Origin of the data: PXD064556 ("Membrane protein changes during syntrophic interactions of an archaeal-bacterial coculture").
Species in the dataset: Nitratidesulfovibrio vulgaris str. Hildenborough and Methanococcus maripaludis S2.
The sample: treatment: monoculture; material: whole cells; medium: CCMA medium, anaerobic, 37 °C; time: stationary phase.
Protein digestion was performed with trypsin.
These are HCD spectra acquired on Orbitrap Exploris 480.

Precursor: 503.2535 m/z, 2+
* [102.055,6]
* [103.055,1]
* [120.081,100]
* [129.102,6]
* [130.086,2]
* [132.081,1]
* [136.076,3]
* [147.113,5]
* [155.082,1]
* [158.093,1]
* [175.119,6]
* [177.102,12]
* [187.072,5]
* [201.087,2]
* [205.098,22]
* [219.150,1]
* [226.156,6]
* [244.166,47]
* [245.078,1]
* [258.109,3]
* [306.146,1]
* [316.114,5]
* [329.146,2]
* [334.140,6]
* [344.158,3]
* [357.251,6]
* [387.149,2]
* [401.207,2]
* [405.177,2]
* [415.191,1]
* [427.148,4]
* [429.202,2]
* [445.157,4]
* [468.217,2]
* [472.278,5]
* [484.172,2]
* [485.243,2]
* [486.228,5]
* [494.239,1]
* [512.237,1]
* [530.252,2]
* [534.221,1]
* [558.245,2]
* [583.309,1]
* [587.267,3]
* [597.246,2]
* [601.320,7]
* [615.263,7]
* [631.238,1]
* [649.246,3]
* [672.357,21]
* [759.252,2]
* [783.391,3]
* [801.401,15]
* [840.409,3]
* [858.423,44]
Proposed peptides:
1. FGEAEDIPK 90%
PTMs: none; Formula: C45H68N10O16; Monoisotopic mass: 1004.4815 Da; Bond coverage: 8 of 8; From protein: Ferredoxin (MMP1358, Q6LXJ2); Protein positions: 65-73; Taxon: Methanococcus maripaludis; Measured neutral mass: 1004.492 Da; Order not shown by the fragments: none
Labelled peaks: 147.113 [y1 +K], 244.166 [y2 +P], 357.251 [y3 +I], 472.278 [y4 +D], 601.320 [y5 +E], 672.357 [y6 +A], 801.401 [y7 +E], 401.207 [y7 2+], 858.423 [y8 +G], 205.098 [b2 +FG], 334.140 [b3 +E], 405.177 [b4 +A], 534.221 [b5 +E], 649.246 [b6 +D], 129.102 [y1-H2O], 130.086 [y1-NH3], 226.156 [y2-H2O], 583.309 [y5-H2O], 783.391 [y7-H2O], 840.409 [y8-H2O], 631.238 [b6-H2O], 177.102 [a2], 306.146 [a3], 494.239 [parent-H2O 2+], 187.072 [internal GE], 201.087 [internal EA], 245.078 [internal ED], 258.109 [internal GEA], 316.114 [internal AED], 387.149 [internal GEAE], 429.202 [internal AEDI], 445.157 [internal EAED], 102.055 [immonium E], 120.081 [immonium F]